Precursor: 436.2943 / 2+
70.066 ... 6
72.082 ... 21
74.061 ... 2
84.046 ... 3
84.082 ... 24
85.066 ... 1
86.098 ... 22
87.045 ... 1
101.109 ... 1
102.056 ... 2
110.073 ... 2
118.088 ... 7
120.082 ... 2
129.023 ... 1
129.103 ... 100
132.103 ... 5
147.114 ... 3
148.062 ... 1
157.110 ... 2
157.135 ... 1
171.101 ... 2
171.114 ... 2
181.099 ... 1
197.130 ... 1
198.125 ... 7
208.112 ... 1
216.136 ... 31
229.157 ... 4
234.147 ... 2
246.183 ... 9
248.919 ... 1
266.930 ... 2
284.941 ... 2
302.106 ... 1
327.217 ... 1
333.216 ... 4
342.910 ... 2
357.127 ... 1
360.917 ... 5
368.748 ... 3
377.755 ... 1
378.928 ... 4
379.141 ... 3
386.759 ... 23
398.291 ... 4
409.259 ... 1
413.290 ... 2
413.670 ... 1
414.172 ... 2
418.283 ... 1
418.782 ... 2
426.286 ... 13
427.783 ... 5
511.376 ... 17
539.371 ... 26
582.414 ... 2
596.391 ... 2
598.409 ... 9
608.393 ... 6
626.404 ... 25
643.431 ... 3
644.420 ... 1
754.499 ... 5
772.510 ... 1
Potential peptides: {"RLGVISKV": 0.99}
Modified residues: none
Monoisotopic mass: 870.5651 Da
Error: +10.3 ppm
Explained intensity: 46%
Bond coverage: 5 of 7
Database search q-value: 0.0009
Protein match: E3 ubiquitin-protein ligase HECTD1 (HECTD1, Q9ULT8)
Location: 617-624
Species: Homo sapiens
Measured neutral mass: 870.574 Da
Stretches of unproven order: R1-G3
Fragment ions: y1 118.088, y2 246.183, y3 333.216, b3 327.217, b4 426.286, b5 539.371, b6 626.404, b7 754.499, b7++ 377.755, y2-NH3 229.157, b4-NH3 409.259, b6-H2O 608.393, b7-H2O++ 368.748, a4 398.291, a5 511.376, a6 598.409, p-NH3++ 427.783, immonium V 72.082, immonium K-NH3 84.082, immonium L/I 86.098, immonium K 101.109

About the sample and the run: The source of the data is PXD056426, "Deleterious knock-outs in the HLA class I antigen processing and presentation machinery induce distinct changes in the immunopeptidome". Taxonomy: Homo sapiens. Which protease was used? None; the peptides were measured undigested. MS instrument: Q Exactive HF | fragmentation: HCD.